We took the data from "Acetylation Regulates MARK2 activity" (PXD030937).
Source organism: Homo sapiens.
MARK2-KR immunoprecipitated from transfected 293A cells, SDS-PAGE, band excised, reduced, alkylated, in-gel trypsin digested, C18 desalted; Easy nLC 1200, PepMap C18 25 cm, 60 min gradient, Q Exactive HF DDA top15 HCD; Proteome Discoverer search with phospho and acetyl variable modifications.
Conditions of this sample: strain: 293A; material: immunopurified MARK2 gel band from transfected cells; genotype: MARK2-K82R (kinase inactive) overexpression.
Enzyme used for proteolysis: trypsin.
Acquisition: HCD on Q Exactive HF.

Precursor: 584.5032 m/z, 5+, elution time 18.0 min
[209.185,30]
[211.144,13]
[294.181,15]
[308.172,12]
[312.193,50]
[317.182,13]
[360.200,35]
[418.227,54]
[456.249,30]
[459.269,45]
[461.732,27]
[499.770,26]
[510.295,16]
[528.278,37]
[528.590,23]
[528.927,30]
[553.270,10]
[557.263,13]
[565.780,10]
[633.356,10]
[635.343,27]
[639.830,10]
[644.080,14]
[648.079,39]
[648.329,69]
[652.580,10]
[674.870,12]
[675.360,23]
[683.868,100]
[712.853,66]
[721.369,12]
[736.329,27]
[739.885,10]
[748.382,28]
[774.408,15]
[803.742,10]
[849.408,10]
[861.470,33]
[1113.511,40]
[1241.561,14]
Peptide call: TPLPTLNERD(+57.02)TEQPTLGHLDSKPSSK
ID confidence: very low, 15%
Runners-up: TPLPTLNE(+57.02)RDTEQPTLGHLDSKPSSK, very low, 15%; TPLPTLNERDTE(+57.02)QPTLGHLDSKPSSK, very low, 5%
The site of the modification is ambiguous.
Measured neutral mass: 2917.480 Da
Ions assigned (best match):
[209.185,30] "?"
[211.144,13] "int PL"
[294.181,15] "b3-H2O"
[308.172,12] "int LGH"
[312.193,50] "b3"
[317.182,13] "y6++"
[360.200,35] "?"
[418.227,54] "y4"
[456.249,30] "y13+++"
[459.269,45] "?"
[461.732,27] "?"
[499.770,26] "y9++"
[510.295,16] "b5"
[528.278,37] "y10++"
[528.590,23] "?"
[528.927,30] "?"
[553.270,10] "?"
[557.263,13] "?"
[565.780,10] "?"
[633.356,10] "y6"
[635.343,27] "y12++"
[639.830,10] "?"
[644.080,14] "?"
[648.079,39] "?"
[648.329,69] "b11++"
[652.580,10] "?"
[674.870,12] "y13-H2O++"
[675.360,23] "y13-NH3++"
[683.868,100] "y13++"
[712.853,66] "b12++"
[721.369,12] "?"
[736.329,27] "?"
[739.885,10] "?"
[748.382,28] "y7"
[774.408,15] "?"
[803.742,10] "y21+++"
[849.408,10] "?"
[861.470,33] "y8"
[1113.511,40] "?"
[1241.561,14] "?"